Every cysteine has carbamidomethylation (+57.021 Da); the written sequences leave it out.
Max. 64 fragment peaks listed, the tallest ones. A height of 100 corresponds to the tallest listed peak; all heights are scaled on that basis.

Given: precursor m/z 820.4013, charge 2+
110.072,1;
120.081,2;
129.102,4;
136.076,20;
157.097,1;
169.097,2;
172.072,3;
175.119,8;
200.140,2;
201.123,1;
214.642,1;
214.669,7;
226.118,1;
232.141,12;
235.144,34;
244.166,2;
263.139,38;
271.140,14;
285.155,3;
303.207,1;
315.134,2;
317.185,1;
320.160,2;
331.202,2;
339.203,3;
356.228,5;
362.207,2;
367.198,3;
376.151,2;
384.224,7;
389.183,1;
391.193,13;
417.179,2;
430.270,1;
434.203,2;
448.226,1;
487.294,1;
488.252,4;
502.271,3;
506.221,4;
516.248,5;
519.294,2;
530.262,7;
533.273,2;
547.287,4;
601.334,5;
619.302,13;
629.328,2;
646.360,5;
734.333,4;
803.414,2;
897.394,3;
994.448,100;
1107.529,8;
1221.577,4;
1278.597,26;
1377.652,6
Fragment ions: 175.119 is y(1) +R, 391.193 is y(3) +SE, 506.221 is y(4) +D, 619.302 is y(5) +I, 734.333 is y(6) +D, 897.394 is y(7) +Y, 994.448 is y(8) +P, 1107.529 is y(9) +L, 1221.577 is y(10) +N, 1278.597 is y(11) +G, 263.139 is b(2) +VY, 362.207 is b(3) +V, 533.273 is b(5) +GN, 646.360 is b(6) +L, 516.248 is b(5)-NH3, 629.328 is b(6)-NH3, 235.144 is a(2), 129.102 is internal VG-CO, 157.097 is internal VG, 172.072 is internal GN, 271.140 is internal VGN, 285.155 is internal GNL, 320.160 is internal YVG, 376.151 is internal PYD, 384.224 is internal VGNL, 434.203 is internal YVGN, 488.252 is internal NLPY, 136.076 is imm. Y
Best candidate: VYVGNLPYDIDSER (99%)
Precursor error: -0.6 ppm; Explained intensity: 80%; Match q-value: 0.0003; Source protein: RRM domain-containing protein (LOC100823320, I1ISY2); Residues: 119-132; Organism: Brachypodium distachyon; Neutral mass: 1638.788 Da; Residues whose order the peaks leave open: V1-Y2, S12-E13

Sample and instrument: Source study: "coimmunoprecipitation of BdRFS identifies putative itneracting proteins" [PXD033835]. The biological material was derived from Brachypodium distachyon. Recorded for this sample: material: leaf; health: healthy; extract: co-immunoprecipitation eluate, in-gel trypsin digest. The digest was prepared with trypsin. Spectra from Q Exactive HF. Fragment peaks have been charge-reduced to 1+ wherever their charge could be determined.